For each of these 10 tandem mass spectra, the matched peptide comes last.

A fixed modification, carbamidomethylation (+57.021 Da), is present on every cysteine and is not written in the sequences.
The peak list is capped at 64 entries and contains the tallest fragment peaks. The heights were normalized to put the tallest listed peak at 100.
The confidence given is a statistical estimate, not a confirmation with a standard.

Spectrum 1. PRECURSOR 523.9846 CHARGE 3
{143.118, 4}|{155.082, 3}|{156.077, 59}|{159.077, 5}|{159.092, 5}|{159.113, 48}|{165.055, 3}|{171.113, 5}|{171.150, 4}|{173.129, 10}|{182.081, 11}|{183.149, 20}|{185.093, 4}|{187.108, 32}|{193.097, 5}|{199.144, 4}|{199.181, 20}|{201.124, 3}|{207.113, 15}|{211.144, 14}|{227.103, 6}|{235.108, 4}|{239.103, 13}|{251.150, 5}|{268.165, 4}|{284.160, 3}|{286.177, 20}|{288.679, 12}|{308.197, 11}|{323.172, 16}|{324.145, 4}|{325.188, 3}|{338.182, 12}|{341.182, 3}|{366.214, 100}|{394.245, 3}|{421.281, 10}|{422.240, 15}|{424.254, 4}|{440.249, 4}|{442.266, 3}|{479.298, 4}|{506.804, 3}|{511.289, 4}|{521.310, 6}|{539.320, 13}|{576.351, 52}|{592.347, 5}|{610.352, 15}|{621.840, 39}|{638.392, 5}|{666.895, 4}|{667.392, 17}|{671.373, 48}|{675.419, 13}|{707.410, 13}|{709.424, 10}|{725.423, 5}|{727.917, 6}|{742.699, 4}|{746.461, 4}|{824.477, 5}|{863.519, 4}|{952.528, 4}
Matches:
1. SVVVGPSVVAVPLPLH (98%)
Precursor error: +1.9 ppm; Share of listed intensity explained: 59%; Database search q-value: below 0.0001; Protein match: Alpha-2-HS-glycoprotein (AHSG, P12763); Measured neutral mass: 1568.932 Da; Stretches of unproven order: S1-V2, V4-G5, S7-V8, P14-L15
Peak annotations: 143.118 is internal VA-CO | 155.082 is internal GP | 156.077 is y1 | 159.113 is a2 | 171.113 is internal VA | 171.150 is internal VV-CO | 183.149 is internal PL-CO | 185.093 is internal PS | 187.108 is b2 | 199.144 is internal VV | 211.144 is internal PL | 251.150 is y2-H2O | 268.165 is b3-H2O | 284.160 is internal PSV | 286.177 is b3 | 288.679 is y5 2+ | 308.197 is internal PLP | 341.182 is internal VGPS | 366.214 is y3 | 421.281 is internal PLPL | 424.254 is b5-H2O | 442.266 is b5 | 479.298 is y4 | 521.310 is b6-H2O | 539.320 is b6 | 576.351 is y5 | 675.419 is y6 | 707.410 is b8-H2O | 725.423 is b8 | 746.461 is y7

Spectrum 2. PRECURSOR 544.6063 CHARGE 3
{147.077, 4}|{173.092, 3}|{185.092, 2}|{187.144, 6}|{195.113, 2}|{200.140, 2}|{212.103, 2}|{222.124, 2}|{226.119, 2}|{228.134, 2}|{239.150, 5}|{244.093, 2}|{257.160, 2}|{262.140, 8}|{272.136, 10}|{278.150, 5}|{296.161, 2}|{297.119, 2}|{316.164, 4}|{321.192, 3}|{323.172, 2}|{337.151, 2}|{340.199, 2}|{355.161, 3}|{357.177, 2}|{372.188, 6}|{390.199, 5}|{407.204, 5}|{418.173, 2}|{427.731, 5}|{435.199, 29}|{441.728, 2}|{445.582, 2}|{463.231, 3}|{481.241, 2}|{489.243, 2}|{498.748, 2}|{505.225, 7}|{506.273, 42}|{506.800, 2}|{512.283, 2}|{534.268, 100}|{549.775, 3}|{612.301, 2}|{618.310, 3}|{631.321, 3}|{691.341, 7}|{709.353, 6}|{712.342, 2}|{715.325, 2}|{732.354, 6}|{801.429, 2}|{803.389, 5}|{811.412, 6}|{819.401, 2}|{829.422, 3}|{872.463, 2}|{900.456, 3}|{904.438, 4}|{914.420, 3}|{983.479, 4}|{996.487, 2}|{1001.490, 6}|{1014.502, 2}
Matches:
1. RDYVPPTANLDQKD (99%)
Precursor error: +1.2 ppm; Share of listed intensity explained: 81%; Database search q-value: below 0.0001; Protein match: Staphylococcal nuclease domain-containing protein 1 (Snd1, Q78PY7); Measured neutral mass: 1630.797 Da; Stretches of unproven order: R1-D2, K13-D14
Peak annotations: 173.092 is internal TA | 195.113 is internal PP | 200.140 is internal NL-CO | 228.134 is internal NL | 244.093 is internal DQ | 257.160 is internal QK | 262.140 is y2 | 272.136 is b2 | 278.150 is internal PPT-H2O | 296.161 is internal PPT | 316.164 is b5 2+ | 357.177 is internal LDQ | 372.188 is y3-H2O | 390.199 is y3 | 407.204 is a3 | 418.173 is b3-NH3 | 435.199 is b3 | 441.728 is b8-H2O 2+ | 481.241 is internal PPTAN | 498.748 is b9-H2O 2+ | 505.225 is y4 | 506.273 is a4 | 534.268 is b4 | 549.775 is y10 2+ | 612.301 is internal PTANLD | 618.310 is y5 | 631.321 is b5 | 715.325 is y6-NH3 | 732.354 is y6 | 801.429 is a7 | 803.389 is y7 | 811.412 is b7-H2O | 829.422 is b7 | 872.463 is a8 | 900.456 is b8 | 904.438 is y8 | 983.479 is y9-H2O | 996.487 is b9-H2O | 1001.490 is y9 | 1014.502 is b9

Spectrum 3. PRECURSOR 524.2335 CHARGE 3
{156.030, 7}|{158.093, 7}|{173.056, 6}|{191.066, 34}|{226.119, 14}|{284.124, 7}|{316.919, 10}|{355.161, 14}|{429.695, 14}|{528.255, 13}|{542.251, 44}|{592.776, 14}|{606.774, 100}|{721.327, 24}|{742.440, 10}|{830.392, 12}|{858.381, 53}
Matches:
1. NRYSEAHPQEPADG (90%)
Precursor error: -1.4 ppm; Share of listed intensity explained: 84%; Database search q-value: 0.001; Protein match: Sulfhydryl oxidase 1 (Qsox1, Q8BND5); Measured neutral mass: 1569.679 Da; Stretches of unproven order: N1-A6, P8-Q9, P11-A12, D13-G14
Peak annotations: 173.056 is y2-H2O | 191.066 is y2 | 226.119 is internal PQ | 284.124 is internal PAD | 355.161 is internal PQE | 429.695 is b7 2+ | 542.251 is b9 2+ | 606.774 is b10 2+ | 721.327 is b6 | 830.392 is a7 | 858.381 is b7

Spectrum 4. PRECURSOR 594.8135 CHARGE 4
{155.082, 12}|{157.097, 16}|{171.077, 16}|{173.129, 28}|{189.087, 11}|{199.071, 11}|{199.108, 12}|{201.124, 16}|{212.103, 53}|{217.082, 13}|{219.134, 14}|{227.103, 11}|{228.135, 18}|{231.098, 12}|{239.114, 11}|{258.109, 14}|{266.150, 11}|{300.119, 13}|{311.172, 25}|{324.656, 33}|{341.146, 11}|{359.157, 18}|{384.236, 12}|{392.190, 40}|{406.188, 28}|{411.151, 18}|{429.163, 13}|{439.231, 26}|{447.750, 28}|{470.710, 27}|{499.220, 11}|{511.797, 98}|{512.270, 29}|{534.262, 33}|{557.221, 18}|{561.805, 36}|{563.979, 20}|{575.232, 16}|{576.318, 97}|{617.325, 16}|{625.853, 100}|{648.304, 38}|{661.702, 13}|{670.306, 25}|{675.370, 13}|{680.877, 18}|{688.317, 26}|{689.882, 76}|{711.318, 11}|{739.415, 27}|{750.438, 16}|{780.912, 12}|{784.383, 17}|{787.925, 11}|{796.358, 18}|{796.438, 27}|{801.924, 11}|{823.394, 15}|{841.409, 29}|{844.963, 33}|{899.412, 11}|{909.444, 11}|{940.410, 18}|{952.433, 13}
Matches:
1. ESTEQLPNVQVEGPTPNRPRK (99%)
Precursor error: +2.3 ppm; Share of listed intensity explained: 57%; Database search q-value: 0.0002; Protein match: Cytokine receptor common subunit beta (Csf2rb, P26955); Measured neutral mass: 2375.225 Da; Stretches of unproven order: E1-S2, T3-Q5, G13-T15, P16-K21
Peak annotations: 155.082 is internal GP | 189.087 is a2 | 199.071 is b2-H2O | 199.108 is internal PT | 212.103 is internal PN | 217.082 is b2 | 228.135 is internal VQ | 231.098 is internal TE | 258.109 is internal EQ | 300.119 is b3-H2O | 311.172 is internal PNV | 341.146 is internal TEQ-H2O | 359.157 is internal TEQ | 384.236 is y6 2+ | 429.163 is b4-H2O | 439.231 is internal PNVQ | 511.797 is y9 2+ | 557.221 is b5-H2O | 575.232 is b5 | 576.318 is y10 2+ | 625.853 is y11 2+ | 670.306 is b6-H2O | 680.877 is y12-H2O 2+ | 688.317 is b6 | 689.882 is y12 2+ | 739.415 is y13 2+ | 750.438 is y6-NH3 | 787.925 is y14-NH3 2+ | 796.438 is y14 2+ | 844.963 is y15 2+ | 899.412 is b8

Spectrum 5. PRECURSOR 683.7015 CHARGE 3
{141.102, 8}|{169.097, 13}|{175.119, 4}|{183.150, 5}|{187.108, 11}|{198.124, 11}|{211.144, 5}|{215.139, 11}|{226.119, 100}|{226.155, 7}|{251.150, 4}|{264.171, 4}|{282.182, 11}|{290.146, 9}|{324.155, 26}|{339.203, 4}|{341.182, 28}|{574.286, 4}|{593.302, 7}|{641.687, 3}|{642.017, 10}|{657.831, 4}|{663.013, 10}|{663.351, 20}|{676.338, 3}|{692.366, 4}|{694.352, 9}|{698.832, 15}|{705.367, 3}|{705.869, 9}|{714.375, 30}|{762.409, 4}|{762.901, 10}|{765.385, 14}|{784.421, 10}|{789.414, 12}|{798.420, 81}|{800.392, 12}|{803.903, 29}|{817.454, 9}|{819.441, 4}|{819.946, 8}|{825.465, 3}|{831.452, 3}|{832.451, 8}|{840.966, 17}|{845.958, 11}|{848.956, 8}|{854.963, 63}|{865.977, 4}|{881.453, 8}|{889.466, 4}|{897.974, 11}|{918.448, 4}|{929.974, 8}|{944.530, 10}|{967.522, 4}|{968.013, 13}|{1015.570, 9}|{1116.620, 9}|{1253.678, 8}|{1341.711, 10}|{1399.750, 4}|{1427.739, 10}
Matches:
1. APISSHTAPRPNPTPALPQP (99%)
Precursor error: +1.1 ppm; Share of listed intensity explained: 57%; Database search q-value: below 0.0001; Protein match: Tyrosine-protein phosphatase non-receptor type 23 (Ptpn23, Q6PB44); Measured neutral mass: 2048.083 Da; Stretches of unproven order: A1-P2, S4-H6, P9-T14, P18-Q19
Peak annotations: 141.102 is a2 | 169.097 is b2 | 183.150 is internal PI-CO | 211.144 is internal PI | 226.119 is y2-H2O | 264.171 is b3-H2O | 282.182 is b3 | 324.155 is y3-NH3 | 339.203 is internal LPQ | 341.182 is y3 | 593.302 is b6 | 676.338 is b7-H2O | 694.352 is b7 | 705.367 is b14-H2O 2+ | 714.375 is b14 2+ | 762.901 is b15 2+ | 765.385 is b8 | 789.414 is b16-H2O 2+ | 798.420 is b16 2+ | 845.958 is b17-H2O 2+ | 854.963 is b17 2+ | 967.522 is b19 2+ | 1399.750 is a14 | 1427.739 is b14

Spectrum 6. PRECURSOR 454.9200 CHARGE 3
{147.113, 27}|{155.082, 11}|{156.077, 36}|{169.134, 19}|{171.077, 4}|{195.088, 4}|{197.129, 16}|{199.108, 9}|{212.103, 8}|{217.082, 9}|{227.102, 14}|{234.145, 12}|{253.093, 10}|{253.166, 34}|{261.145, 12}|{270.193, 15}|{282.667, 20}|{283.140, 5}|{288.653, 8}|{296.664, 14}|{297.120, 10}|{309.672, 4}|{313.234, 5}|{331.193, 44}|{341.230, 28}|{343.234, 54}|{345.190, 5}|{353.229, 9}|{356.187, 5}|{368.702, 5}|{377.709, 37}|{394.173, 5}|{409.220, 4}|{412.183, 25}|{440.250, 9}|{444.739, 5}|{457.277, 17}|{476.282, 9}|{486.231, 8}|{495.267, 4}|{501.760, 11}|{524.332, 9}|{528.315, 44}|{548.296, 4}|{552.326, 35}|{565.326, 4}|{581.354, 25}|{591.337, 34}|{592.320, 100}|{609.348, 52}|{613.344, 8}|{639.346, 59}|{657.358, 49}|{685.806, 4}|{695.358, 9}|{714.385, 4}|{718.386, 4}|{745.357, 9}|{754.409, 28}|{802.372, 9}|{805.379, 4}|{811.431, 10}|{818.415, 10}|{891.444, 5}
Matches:
1. IRAPNGPEANPVK (99%)
Precursor error: -2.5 ppm; Share of listed intensity explained: 75%; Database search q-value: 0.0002; Measured neutral mass: 1361.738 Da; Stretches of unproven order: I1-R2, P4-N5, P11-V12
Peak annotations: 147.113 is y1 | 155.082 is internal GP | 169.134 is internal PV-CO | 197.129 is internal PV | 199.108 is internal PE-CO | 212.103 is internal PN | 227.102 is internal PE | 253.166 is b2-NH3 | 270.193 is b2 | 283.140 is internal APN | 296.664 is b6-NH3 2+ | 313.234 is a3 | 341.230 is b3 | 343.234 is y3 | 345.190 is b7-NH3 2+ | 368.702 is y7-H2O 2+ | 377.709 is y7 2+ | 409.220 is b8-H2O 2+ | 412.183 is internal PEAN | 440.250 is y4-NH3 | 444.739 is b9-H2O 2+ | 457.277 is y4 | 501.760 is b10-H2O 2+ | 524.332 is a5 | 528.315 is y5 | 552.326 is b5 | 581.354 is a6 | 591.337 is b6-H2O | 592.320 is b6-NH3 | 609.348 is b6 | 639.346 is y6-H2O | 657.358 is y6 | 754.409 is y7 | 811.431 is y8 | 818.415 is b8-NH3

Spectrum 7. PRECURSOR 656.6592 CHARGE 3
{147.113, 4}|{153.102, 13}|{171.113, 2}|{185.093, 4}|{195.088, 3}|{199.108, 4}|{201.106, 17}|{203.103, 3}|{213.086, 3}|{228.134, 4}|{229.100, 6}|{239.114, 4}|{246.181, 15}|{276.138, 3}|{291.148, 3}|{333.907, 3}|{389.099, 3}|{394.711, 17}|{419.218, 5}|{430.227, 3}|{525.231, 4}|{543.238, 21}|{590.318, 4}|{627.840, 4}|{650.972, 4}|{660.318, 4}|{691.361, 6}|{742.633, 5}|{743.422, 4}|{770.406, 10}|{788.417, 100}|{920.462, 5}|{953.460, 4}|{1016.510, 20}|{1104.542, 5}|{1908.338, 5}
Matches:
1. INM(ox)KQYASPMPTQTDVK (90%)
Precursor error: +3.3 ppm; Share of listed intensity explained: 75%; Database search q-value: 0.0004; Protein match: EH domain-binding protein 1 (Ehbp1, Q69ZW3); Measured neutral mass: 1966.956 Da; Stretches of unproven order: I1-N2, M3-S8, P9-M10, Q13-D15
Peak annotations: 147.113 is y1 | 171.113 is internal PT-CO | 185.093 is internal SP | 199.108 is internal PT | 201.106 is internal PM-CO | 228.134 is b2 | 229.100 is internal PM | 246.181 is y2 | 276.138 is internal M(ox)K | 394.711 is y7 2+ | 543.238 is internal PTQTD | 590.318 is y5 | 660.318 is y12-H2O 2+ | 691.361 is y6 | 770.406 is y7-H2O | 788.417 is y7 | 1016.510 is y9

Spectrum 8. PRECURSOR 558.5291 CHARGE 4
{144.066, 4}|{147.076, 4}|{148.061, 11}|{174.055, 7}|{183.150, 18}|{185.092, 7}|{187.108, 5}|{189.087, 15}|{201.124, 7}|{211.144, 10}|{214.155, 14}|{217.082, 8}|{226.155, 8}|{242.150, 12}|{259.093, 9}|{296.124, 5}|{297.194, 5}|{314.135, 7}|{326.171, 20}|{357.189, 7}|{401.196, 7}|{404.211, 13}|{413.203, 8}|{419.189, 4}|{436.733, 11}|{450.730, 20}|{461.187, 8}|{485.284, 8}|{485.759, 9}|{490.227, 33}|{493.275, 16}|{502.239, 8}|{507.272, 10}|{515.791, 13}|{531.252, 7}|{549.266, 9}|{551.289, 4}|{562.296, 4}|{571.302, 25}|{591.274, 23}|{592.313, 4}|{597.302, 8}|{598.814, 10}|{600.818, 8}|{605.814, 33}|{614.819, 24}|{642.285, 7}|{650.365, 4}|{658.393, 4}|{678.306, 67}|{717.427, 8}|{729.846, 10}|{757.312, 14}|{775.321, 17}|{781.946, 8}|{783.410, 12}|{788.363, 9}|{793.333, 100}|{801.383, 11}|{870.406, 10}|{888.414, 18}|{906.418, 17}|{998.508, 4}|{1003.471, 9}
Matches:
1. REAKNSDVLQSPLDSTARDE (99%)
Precursor error: +2.1 ppm; Share of listed intensity explained: 67%; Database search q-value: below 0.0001; Protein match: Procollagen galactosyltransferase 1 (Colgalt1, Q8K297); Measured neutral mass: 2230.087 Da; Stretches of unproven order: R1-A3, N5-D7, R18-D19
Peak annotations: 148.061 is y1 | 183.150 is internal PL-CO | 185.092 is internal SP | 189.087 is internal ST | 211.144 is internal PL | 214.155 is internal LQ-CO | 242.150 is internal LQ | 326.171 is internal PLD | 357.189 is b3 | 401.196 is b7 2+ | 413.203 is internal SPLD | 419.189 is y3 | 450.730 is b8 2+ | 485.284 is b4 | 490.227 is y4 | 502.239 is y9 2+ | 507.272 is b9 2+ | 562.296 is b10-H2O 2+ | 571.302 is b10 2+ | 591.274 is y5 | 605.814 is b11-H2O 2+ | 614.819 is b11 2+ | 678.306 is y6 | 775.321 is y7-H2O | 793.333 is y7 | 801.383 is b7 | 888.414 is y8-H2O | 906.418 is y8 | 1003.471 is y9

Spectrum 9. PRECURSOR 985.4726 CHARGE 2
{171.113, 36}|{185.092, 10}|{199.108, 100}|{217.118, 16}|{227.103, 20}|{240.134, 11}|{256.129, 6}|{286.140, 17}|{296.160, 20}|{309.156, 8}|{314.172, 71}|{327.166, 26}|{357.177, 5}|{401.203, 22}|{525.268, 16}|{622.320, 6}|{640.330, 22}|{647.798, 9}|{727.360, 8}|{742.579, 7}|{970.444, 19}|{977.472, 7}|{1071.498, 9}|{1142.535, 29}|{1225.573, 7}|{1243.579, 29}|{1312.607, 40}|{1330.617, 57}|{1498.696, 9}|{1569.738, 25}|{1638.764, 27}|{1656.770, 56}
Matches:
1. KPAAQSEEETATSPAASPTP (90%)
Precursor error: +1.5 ppm; Share of listed intensity explained: 88%; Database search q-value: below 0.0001; Protein match: Eukaryotic translation initiation factor 3 subunit B (Eif3b, Q8JZQ9); Measured neutral mass: 1968.931 Da; Stretches of unproven order: K1-E9, P14-A15, T19-P20
Peak annotations: 185.092 is internal SP | 199.108 is y2-H2O | 217.118 is y2 | 240.134 is internal PAA | 256.129 is internal SPA | 286.140 is internal TSP | 296.160 is y3-H2O | 314.172 is y3 | 327.166 is internal SPAA | 357.177 is internal ATSP | 401.203 is y4 | 525.268 is y6-H2O | 622.320 is y7-H2O | 640.330 is y7 | 727.360 is y8 | 970.444 is b9 | 1071.498 is b10 | 1142.535 is b11 | 1225.573 is b12-H2O | 1243.579 is b12 | 1312.607 is b13-H2O | 1330.617 is b13 | 1498.696 is b15 | 1569.738 is b16 | 1638.764 is b17-H2O | 1656.770 is b17

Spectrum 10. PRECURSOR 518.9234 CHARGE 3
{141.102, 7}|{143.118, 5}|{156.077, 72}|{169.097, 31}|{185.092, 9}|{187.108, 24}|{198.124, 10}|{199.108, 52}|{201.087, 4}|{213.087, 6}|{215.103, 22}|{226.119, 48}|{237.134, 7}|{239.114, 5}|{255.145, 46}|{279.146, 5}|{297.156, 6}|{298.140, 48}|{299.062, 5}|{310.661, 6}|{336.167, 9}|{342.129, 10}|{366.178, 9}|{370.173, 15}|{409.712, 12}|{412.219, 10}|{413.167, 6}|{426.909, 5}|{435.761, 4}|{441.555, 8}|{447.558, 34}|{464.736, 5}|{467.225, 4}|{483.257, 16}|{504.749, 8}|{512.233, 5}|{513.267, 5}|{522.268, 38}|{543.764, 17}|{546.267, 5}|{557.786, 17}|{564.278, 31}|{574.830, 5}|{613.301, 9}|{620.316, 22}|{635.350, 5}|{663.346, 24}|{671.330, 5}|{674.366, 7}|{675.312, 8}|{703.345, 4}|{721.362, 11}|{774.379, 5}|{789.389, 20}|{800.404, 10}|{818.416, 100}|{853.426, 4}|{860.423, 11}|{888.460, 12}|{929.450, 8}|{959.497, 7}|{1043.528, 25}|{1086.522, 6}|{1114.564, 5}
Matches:
1. VDPEAPQPTHIDVH (99%)
Precursor error: +0.6 ppm; Share of listed intensity explained: 84%; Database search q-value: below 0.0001; Protein match: Transmembrane protein 176A (Tmem176a, Q9DCS1); Measured neutral mass: 1553.748 Da; Stretches of unproven order: V1-D2, P3-E4, P6-Q7
Peak annotations: 141.102 is internal AP-CO | 156.077 is y1 | 169.097 is internal AP | 185.092 is internal DP-CO | 187.108 is a2 | 198.124 is internal PQ-CO | 199.108 is internal PT | 201.087 is internal EA | 213.087 is internal DP | 215.103 is b2 | 226.119 is internal PQ | 237.134 is y2-H2O | 239.114 is internal TH | 255.145 is y2 | 297.156 is internal APQ | 298.140 is internal PEA | 310.661 is y5 2+ | 336.167 is internal PTH | 342.129 is internal DPE | 366.178 is internal HID | 370.173 is y3 | 409.712 is y7 2+ | 413.167 is internal DPEA | 447.558 is y12 3+ | 464.736 is y8-H2O 2+ | 467.225 is internal THID | 483.257 is y4 | 512.233 is b5 | 513.267 is y9-H2O 2+ | 522.268 is y9 2+ | 557.786 is y10 2+ | 564.278 is internal PTHID | 613.301 is y11-H2O 2+ | 620.316 is y5 | 663.346 is internal PTHIDV | 674.366 is internal PQPTHI | 721.362 is y6 | 800.404 is y7-H2O | 818.416 is y7 | 929.450 is y8-NH3 | 1043.528 is y9 | 1114.564 is y10

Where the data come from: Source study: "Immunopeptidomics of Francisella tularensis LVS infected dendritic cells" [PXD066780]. Keep in mind that nobody digested this sample with a protease before measuring it. MS used: Q Exactive.